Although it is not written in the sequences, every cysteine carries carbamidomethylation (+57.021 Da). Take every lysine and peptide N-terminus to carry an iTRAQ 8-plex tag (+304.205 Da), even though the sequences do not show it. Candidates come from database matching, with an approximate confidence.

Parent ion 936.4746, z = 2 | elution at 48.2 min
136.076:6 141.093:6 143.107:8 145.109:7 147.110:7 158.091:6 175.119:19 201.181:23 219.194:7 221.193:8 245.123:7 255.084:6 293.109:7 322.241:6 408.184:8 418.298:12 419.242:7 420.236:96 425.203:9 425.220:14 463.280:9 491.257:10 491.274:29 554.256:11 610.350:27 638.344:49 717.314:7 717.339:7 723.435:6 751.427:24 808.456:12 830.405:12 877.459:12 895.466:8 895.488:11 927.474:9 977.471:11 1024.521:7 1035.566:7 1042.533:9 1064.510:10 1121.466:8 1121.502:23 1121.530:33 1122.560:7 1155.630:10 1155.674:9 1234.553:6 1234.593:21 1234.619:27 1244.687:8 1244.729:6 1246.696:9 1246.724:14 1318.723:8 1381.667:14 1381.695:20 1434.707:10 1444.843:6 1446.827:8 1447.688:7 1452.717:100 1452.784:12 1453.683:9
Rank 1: DAFLGSFLYEYSR (prob. 99%)
Mods: only the fixed ones | Monoisotopic mass: 1870.9408 Da | Precursor mass error: -3.3 ppm | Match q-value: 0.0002 | Protein's organism: Bos taurus | Measured neutral mass: 1870.935 Da | Stretches of unproven order: Y11-S12
Peak labels:
136.076 6 imm Y
141.093 6 none
143.107 8 none
145.109 7 none
147.110 7 none
158.091 6 y_1-17
175.119 19 y_1
201.181 23 none
219.194 7 none
221.193 8 none
245.123 7 y_2-17
255.084 6 none
293.109 7 none
322.241 6 none
408.184 8 y_3-17
418.298 12 none
419.242 7 none
420.236 96 b_1
425.203 9 none
425.220 14 y_3
463.280 9 a_2
491.257 10 none
491.274 29 b_2
554.256 11 y_4
610.350 27 a_3
638.344 49 b_3
717.314 7 y_5
717.339 7 none
723.435 6 a_4
751.427 24 b_4
808.456 12 b_5
830.405 12 y_6
877.459 12 b_6-18
895.466 8 none
895.488 11 b_6
927.474 9 precursor-18^2
977.471 11 y_7
1024.521 7 b_7-18
1035.566 7 none
1042.533 9 b_7
1064.510 10 y_8
1121.466 8 none
1121.502 23 none
1121.530 33 y_9
1122.560 7 none
1155.630 10 b_8
1155.674 9 none
1234.553 6 none
1234.593 21 none
1234.619 27 y_10
1244.687 8 none
1244.729 6 none
1246.696 9 none
1246.724 14 none
1318.723 8 b_9
1381.667 14 y_11
1381.695 20 none
1434.707 10 y_12-18
1444.843 6 none
1446.827 8 none
1447.688 7 none
1452.717 100 y_12
1452.784 12 none
1453.683 9 none

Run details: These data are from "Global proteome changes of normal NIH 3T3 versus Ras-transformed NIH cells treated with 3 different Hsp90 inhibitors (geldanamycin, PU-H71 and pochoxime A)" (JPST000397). Derived from Mus musculus. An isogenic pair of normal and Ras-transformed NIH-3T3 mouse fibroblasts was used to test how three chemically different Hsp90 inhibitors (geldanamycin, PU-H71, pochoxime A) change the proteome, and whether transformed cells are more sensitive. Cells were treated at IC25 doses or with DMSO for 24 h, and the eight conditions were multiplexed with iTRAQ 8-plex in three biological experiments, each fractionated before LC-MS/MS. The sample: material: cultured fibroblast cells; time: 24 h treatment; medium: DMEM with 10% fetal bovine serum; mixed in run: normal NIH-3T3 and Ras-transformed NIH-3T3 cells treated with vehicle (DMSO), geldanamycin, PU-H71 or pochoxime A. Proteolysis: trypsin. Run on TripleTOF 5600.